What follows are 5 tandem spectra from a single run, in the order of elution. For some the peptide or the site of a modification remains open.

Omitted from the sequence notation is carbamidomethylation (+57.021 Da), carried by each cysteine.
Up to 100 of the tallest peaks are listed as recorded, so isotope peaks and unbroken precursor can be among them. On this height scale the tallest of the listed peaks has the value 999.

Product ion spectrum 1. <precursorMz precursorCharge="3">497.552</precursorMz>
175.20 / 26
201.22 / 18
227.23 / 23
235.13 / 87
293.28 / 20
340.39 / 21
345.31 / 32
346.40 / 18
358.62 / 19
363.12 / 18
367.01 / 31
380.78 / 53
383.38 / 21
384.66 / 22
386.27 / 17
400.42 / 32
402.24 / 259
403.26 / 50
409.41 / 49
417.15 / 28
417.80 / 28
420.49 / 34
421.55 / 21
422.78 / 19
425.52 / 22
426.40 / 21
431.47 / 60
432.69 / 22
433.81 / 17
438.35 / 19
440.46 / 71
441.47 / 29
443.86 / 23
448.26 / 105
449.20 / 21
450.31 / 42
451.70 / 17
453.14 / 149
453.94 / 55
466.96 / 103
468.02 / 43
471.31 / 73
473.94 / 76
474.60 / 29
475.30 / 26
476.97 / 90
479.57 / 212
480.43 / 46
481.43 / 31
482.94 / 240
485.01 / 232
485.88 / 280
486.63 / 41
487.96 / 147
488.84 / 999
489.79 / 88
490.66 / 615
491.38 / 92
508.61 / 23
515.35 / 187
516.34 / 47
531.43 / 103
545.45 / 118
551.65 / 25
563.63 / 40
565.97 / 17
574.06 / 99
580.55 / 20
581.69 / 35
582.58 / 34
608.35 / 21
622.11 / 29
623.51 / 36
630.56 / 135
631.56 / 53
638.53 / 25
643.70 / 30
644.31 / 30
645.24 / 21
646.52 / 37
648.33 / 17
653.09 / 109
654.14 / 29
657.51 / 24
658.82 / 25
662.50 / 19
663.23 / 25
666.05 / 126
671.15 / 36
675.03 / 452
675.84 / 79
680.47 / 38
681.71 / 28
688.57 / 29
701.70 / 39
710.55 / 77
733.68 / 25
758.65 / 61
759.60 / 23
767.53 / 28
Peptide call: AAGETYETDIGVAR + a calcium ion in place of two protons (+37.947 Da) (site open)
Certainty: 0.90
Protein match: RanBP2-type domain-containing protein (36E18.35, Q586P0)
Identified fragments:
ion	m/z
b9++	488.84
y12++	675.03
y4	402.24
y5	515.35
y6	630.56
b10++	545.45
y9++	531.43
b11++	574.06
y6 isotope	631.56
y4 isotope	403.26
y5 isotope	516.34
y3	345.31
y1	175.20

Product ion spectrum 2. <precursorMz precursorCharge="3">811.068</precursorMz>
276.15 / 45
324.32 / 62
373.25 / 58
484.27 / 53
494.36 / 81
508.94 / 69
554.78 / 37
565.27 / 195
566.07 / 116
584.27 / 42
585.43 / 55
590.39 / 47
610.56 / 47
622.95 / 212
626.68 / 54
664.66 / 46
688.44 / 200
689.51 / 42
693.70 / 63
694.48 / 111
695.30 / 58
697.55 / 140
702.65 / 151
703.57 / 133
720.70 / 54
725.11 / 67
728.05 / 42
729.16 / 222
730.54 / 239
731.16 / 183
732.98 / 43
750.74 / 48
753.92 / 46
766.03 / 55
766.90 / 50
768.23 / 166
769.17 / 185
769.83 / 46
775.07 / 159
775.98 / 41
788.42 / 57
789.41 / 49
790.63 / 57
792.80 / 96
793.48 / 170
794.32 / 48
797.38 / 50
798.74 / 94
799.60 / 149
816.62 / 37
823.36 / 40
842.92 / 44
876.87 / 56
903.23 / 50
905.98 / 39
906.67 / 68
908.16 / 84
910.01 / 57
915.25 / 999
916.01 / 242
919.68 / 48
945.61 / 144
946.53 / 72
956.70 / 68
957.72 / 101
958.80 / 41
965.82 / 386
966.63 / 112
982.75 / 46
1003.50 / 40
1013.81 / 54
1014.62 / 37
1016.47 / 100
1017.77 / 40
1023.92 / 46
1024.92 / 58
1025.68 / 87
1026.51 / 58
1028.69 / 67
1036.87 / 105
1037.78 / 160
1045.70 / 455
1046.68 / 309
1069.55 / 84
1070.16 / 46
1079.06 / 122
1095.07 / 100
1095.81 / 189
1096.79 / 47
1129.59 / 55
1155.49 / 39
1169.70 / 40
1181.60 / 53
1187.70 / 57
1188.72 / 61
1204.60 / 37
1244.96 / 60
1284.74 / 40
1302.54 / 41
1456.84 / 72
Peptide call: ELVCTPFKPN[Deamidated]DLAEKPWEEK
Certainty: 0.98
Theoretical neutral mass: 2430.1777 Da
Backbone bonds with an ion: 13 of 19
Protein match: RNA editing associated helicase 2 (REH2, Q581T1)
Order not shown by the fragments: P6-F7, P9-N10, E14-K15, P16-E18, E19-K20
Identified fragments:
ion	m/z
y15++	915.25
y17++	1045.70
y16++	965.82
y18+++	730.54
y12++	729.16
y10++	622.95
y5	688.44
y9++	565.27
y19+++	768.23
y7	945.61
y17+++	697.55
y8	1016.47
y18++	1095.07
y13++	792.80
b18-H2O++	1069.55
y12	1456.84
y7 isotope	946.53
b10	1187.70
y9	1129.59
b4-H2O	484.27
y2	276.15
y5 isotope	689.51
b11	1302.54

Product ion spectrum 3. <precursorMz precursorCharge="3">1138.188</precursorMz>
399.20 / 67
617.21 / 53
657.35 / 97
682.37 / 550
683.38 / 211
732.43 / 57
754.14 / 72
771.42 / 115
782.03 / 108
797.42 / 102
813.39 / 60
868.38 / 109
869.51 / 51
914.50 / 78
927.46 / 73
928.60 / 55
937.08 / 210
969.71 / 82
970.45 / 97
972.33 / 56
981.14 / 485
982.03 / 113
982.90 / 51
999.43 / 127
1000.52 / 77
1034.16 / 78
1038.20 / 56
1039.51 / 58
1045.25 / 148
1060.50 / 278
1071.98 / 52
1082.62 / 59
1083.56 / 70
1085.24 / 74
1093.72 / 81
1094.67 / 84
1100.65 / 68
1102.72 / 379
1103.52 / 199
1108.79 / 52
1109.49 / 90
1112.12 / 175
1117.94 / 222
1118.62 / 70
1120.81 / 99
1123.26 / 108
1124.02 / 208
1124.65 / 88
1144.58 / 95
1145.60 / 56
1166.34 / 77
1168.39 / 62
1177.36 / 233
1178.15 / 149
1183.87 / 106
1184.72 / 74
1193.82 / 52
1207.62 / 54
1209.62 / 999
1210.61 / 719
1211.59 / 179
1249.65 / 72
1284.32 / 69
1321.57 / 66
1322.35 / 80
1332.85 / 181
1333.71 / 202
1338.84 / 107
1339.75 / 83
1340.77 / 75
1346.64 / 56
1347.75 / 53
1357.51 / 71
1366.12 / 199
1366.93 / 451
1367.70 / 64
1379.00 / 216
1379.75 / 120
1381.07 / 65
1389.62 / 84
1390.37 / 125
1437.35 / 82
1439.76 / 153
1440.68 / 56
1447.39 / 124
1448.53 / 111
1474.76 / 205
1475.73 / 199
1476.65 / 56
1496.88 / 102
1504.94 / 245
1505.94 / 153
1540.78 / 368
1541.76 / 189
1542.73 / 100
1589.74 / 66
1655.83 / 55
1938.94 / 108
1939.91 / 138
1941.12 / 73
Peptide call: YAGIDDNPTITYKPWDTTEPLMADYGWTR and a sodium ion in place of a proton (+21.982 Da), position not fixed by the fragments
Certainty: 0.90
Protein match: 50S ribosomal protein L17, putative (Tb08.11J15.1100, Q57YI7)
Identified fragments:
ion	m/z
y10	1209.62
y10 isotope	1210.61
y5	682.37
b19++	1102.72
y13	1540.78
y27+++	1060.50
y25++	1504.94
y23++	1379.00
y5 isotope	683.38
b16++	937.08
b13	1474.76
b13 isotope	1475.73
b24++	1366.12
y13 isotope	1541.76
y12	1439.76
y16 isotope	1939.91
y8	999.43
y24++	1447.39
b7	771.42
b8 or y7	868.38
y16	1938.94
y6	797.42
b6	657.35
b19-H2O++	1093.72
y17++	1034.16
y8 isotope	1000.52
y19++	1166.34
y6++	399.20
y27++	1589.74
b10	1082.62
b18++	1038.20
b12	1346.64
y12 isotope	1440.68
y14	1655.83
b21++	1207.62
b12 isotope	1347.75

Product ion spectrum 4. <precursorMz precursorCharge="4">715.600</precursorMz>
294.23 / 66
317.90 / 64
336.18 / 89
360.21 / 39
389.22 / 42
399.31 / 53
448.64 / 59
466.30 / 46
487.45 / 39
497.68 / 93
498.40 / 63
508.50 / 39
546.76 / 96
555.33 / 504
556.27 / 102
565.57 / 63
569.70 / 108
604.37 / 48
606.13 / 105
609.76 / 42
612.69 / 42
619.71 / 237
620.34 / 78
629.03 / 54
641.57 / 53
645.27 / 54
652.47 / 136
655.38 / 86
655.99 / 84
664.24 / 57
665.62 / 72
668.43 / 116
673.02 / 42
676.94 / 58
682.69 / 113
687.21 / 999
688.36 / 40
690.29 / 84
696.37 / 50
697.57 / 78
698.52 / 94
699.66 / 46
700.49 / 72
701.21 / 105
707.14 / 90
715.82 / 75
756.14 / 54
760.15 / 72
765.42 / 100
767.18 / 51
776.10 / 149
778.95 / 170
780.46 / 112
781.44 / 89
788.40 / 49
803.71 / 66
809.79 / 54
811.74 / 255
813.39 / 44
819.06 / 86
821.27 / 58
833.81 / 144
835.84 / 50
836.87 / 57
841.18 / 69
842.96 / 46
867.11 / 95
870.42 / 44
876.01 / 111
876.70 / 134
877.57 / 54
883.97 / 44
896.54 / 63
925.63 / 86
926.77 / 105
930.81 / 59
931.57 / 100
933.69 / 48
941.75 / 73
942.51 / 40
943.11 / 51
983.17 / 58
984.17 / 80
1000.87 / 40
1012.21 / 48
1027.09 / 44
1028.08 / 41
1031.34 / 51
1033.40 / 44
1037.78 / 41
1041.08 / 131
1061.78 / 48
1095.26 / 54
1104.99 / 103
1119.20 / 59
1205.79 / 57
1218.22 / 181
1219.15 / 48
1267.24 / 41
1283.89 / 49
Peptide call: DGYQVFFVDEASLRPFGIGASGTLFK, carrying a potassium ion in place of a proton (+37.956 Da) at an undetermined site
Certainty: 0.90
Protein match: Uncharacterized protein (Tb08.5H5.480, Q57UJ2)
Identified fragments:
ion	m/z
b9++	555.33
y16++	811.74
b23-H2O++	1218.22
y15++	776.10
b14++	833.81
y6	652.47
y8	780.46
y17++	876.01
b20++	1104.99
y19+++	655.99
y2	294.23
y19++	983.17

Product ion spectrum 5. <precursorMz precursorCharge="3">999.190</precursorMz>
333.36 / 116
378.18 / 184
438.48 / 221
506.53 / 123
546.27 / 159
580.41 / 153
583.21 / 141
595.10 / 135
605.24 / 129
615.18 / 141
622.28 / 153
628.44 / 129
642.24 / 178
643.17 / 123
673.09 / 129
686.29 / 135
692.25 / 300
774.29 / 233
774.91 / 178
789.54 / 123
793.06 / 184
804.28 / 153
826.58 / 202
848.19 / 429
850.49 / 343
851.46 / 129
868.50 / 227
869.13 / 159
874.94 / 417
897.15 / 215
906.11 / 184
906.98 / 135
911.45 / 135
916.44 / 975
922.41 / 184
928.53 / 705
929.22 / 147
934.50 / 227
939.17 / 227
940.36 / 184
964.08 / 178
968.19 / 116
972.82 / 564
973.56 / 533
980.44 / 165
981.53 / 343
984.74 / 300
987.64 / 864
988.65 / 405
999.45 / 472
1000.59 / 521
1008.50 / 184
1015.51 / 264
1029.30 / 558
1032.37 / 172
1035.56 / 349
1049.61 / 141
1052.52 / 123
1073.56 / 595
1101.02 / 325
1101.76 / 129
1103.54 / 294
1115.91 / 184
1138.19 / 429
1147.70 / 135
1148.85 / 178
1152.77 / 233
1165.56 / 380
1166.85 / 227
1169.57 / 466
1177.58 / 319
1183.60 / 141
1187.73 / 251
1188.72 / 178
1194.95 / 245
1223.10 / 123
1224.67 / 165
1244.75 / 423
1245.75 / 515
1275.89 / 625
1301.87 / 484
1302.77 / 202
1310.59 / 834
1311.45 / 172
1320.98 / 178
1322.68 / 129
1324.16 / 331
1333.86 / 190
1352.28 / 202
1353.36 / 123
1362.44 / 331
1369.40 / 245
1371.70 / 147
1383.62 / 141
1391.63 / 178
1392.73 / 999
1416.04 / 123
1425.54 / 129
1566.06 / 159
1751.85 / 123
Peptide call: none found

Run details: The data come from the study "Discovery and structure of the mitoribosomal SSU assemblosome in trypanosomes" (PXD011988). The sample originates from Trypanosoma brucei brucei TREU927. The sample: strain: TREU927; material: affinity-purified mitoribosomal small subunit assembly intermediate. The proteins were cleaved with trypsin. Tandem mass spectra were obtained on LTQ Orbitrap Elite. The fragment scans are low resolution (about ±0.5 m/z).